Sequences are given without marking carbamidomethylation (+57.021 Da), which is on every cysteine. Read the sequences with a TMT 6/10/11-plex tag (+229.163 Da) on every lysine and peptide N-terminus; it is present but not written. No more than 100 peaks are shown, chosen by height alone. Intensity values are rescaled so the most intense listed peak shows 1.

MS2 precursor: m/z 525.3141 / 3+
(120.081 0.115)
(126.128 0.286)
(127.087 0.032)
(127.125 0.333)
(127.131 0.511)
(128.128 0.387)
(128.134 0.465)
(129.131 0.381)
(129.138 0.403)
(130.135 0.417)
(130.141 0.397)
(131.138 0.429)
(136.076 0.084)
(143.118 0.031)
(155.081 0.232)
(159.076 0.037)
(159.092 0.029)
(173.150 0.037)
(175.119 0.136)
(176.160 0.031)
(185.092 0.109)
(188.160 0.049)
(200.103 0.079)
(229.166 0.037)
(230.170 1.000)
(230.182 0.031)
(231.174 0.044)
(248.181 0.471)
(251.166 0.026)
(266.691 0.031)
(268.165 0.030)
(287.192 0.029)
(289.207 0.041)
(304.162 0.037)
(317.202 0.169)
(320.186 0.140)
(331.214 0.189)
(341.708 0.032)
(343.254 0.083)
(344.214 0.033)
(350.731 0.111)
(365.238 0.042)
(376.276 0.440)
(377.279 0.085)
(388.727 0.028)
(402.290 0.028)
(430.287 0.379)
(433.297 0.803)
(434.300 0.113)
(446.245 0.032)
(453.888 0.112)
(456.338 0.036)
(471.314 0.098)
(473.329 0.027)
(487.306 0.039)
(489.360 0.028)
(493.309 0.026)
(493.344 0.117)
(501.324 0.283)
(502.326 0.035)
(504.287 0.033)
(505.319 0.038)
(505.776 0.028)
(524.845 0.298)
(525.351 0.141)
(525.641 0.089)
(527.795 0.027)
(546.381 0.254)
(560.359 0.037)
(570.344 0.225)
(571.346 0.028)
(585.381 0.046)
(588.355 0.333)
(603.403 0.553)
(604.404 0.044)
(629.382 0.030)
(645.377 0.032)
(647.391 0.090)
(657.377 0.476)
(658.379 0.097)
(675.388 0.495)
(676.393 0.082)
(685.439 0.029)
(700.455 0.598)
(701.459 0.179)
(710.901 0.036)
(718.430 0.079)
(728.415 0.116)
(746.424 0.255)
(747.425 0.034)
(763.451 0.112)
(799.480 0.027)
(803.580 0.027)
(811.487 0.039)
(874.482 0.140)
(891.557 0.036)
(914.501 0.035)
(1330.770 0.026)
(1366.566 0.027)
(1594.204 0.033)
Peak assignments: 376.276 [y1]; 433.297 [y2]; 546.381 [y3]; 603.403 [y4]; 700.455 [y5]; 350.731 [y5^2+]; 317.202 [b1]; 430.287 [b2]; 501.324 [b3]; 588.355 [b4]; 675.388 [b5]; 746.424 [b6]; 874.482 [b7]; 811.487 [y6-17]; 570.344 [b4-18]; 657.377 [b5-18]; 728.415 [b6-18]; 289.207 [a1]; 402.290 [a2]; 473.329 [a3]; 560.359 [a4]; 647.391 [a5]; 718.430 [a6]; 127.087 [internal PG-28]; 155.081 [internal PG]; 159.076 [internal AS]; 200.103 [internal AQ]; 268.165 [internal PGL]; 230.170 [intact tag]; 126.128 [tag reporter]; 127.125 [tag reporter]; 127.131 [tag reporter]; 128.128 [tag reporter]; 128.134 [tag reporter]; 129.131 [tag reporter]; 129.138 [tag reporter]; 130.135 [tag reporter]; 130.141 [tag reporter]; 131.138 [tag reporter]; 231.174 [intact tag isotope]; 377.279 [y1 isotope]; 434.300 [y2 isotope]; 502.326 [b3 isotope]; 571.346 [b4-18 isotope]; 604.404 [y4 isotope]; 658.379 [b5-18 isotope]; 676.393 [b5 isotope]; 701.459 [y5 isotope]; 747.425 [b6 isotope]
ID: SLASSAQPGLGK
Estimated confidence: near certain, 99%
Competing matches: none close
Elemental formula: C63[13C]8H122N16[15N]2O21
Theoretical neutral mass: 1572.9241 Da
Matched intensity: 78%
Bond coverage: 11 of 11
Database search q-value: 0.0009
Residues whose order the peaks leave open: none

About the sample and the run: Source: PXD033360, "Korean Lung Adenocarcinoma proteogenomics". The sample material stems from Homo sapiens. Experimental condition: material: lung tissue; clinical group: never-smoker lung adenocarcinoma without EGFR or ALK alteration; extract: tryptic peptides, high-pH reversed-phase fraction, global proteome; fraction: 12. The digestion used trypsin. The mass spectrometer used was Q Exactive, with HCD as the fragmentation method.